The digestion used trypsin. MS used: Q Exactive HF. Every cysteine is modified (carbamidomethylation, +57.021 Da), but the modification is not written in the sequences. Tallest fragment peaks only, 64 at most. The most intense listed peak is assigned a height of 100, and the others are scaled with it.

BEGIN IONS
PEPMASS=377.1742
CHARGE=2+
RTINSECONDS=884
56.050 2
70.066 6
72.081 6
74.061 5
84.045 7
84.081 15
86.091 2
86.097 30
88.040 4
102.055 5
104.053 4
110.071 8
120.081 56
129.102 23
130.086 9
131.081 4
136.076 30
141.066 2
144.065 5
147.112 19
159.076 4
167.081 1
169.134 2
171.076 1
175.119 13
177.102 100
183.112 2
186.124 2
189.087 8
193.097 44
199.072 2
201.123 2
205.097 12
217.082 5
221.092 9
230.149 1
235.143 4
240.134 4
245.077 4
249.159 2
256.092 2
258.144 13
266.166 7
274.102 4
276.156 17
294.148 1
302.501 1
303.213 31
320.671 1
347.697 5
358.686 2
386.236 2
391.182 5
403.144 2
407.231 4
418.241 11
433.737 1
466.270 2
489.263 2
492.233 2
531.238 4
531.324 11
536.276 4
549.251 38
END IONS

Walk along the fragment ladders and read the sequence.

The neutral mass is 752.334 Da for the 2+ precursor at m/z 377.1742.

The y series goes from the C-terminus, and its starting value is water plus a proton (19.018):
y1 147.112: +128.094 = K
y2 276.156: +129.044 = E
y3 391.182: +115.026 = D
y4 492.233: +101.051 = T
y5 549.251: +57.018 = G
Last y ion to whole peptide (MH+): 204.09 = possibly F + G

Reading, N- to C-terminus: [204.09]GTDEK (unresolved stretches are given as masses).

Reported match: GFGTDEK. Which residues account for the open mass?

204.09: GF, 204.090 by calculation
Whole peptide: calculated 752.334 Da, measured 752.334.

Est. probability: 99%
Assigned peaks: a2 = 177.10, imm. F = 120.08, y5 = 549.25, y1-18 = 129.10, y1 = 147.11, y2 = 276.16, imm. K-17 = 84.08, y2-18 = 258.14, b2 = 205.10, y1-17 = 130.09, int TD-28 = 189.09, imm. E-18 = 84.05, imm. E = 102.06, int TD = 217.08, y3 = 391.18, imm. T = 74.06, y5-18 = 531.24, int GTD = 274.10, int DE = 245.08, int GT-28 = 131.08, int GT = 159.08, imm. D = 88.04, int GT-18 = 141.07, int GTD-18 = 256.09, int TD-18 = 199.07, y4 = 492.23, int GTDE = 403.14